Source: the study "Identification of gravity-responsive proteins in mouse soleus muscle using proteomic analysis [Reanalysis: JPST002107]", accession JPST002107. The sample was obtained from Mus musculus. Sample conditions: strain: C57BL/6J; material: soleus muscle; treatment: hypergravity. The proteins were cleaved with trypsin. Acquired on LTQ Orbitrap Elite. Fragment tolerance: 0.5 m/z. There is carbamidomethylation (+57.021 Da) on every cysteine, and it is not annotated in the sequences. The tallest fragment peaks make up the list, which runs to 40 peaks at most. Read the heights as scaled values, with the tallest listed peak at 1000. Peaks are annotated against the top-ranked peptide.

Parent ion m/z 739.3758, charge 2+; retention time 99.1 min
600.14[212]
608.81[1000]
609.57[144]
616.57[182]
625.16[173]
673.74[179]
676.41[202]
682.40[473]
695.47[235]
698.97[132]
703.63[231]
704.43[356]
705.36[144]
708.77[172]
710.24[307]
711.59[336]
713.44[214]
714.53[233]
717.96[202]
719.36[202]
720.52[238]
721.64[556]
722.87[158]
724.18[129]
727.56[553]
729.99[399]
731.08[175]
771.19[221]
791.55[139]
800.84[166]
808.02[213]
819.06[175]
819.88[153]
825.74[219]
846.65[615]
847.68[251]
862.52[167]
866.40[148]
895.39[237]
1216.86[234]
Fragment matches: y_6 at 676.41, y_7 +D at 791.55, y_8 +A at 862.52, y_12++ at 682.40, b_5 at 616.57, y_11 or b_11 at 1216.86, parent-H2O++ at 729.99
Peptide call: [Carbamyl]-AFPAWADTSILSR - more likely than not
Observed mass: 1476.737 Da